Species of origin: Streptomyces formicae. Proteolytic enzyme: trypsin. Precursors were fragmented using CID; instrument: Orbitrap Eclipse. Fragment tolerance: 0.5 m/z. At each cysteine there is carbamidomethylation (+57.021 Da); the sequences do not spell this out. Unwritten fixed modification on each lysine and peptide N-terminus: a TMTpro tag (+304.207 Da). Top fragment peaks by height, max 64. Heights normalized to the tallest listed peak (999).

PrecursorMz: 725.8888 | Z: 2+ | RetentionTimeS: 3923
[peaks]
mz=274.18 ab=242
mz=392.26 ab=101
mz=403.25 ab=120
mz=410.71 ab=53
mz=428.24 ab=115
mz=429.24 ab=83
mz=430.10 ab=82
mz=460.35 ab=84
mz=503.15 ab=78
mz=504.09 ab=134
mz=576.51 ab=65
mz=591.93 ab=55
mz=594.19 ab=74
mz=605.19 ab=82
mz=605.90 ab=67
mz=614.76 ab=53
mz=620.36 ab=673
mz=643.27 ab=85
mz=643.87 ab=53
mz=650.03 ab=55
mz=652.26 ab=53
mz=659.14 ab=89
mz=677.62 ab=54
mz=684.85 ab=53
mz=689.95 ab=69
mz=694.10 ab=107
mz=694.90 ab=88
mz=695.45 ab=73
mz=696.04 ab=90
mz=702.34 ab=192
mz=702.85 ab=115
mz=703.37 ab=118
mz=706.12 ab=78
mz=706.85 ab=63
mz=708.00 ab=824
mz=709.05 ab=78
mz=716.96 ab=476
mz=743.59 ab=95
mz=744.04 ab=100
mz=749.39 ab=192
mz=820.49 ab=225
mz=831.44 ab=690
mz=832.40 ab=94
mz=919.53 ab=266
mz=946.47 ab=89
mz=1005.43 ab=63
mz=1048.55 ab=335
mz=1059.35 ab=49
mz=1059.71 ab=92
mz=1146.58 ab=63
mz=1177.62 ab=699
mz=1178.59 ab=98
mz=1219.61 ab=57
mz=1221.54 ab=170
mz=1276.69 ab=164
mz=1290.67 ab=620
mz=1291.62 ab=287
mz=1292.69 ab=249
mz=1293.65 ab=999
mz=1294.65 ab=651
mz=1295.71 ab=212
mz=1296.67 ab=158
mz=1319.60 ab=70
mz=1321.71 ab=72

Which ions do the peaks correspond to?
274.18	y2
403.25	y3
702.34	y6
831.44	y7
946.47	y8
392.26	b1
620.36	b3
749.39	b4
820.49	b5
919.53	b6
1048.55	b7
1177.62	b8
1276.69	b9
716.96	parent-H2O++
832.40	y7 isotope
1178.59	b8 isotope

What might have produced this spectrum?
SLDEAVEEVR
Confidence: 99%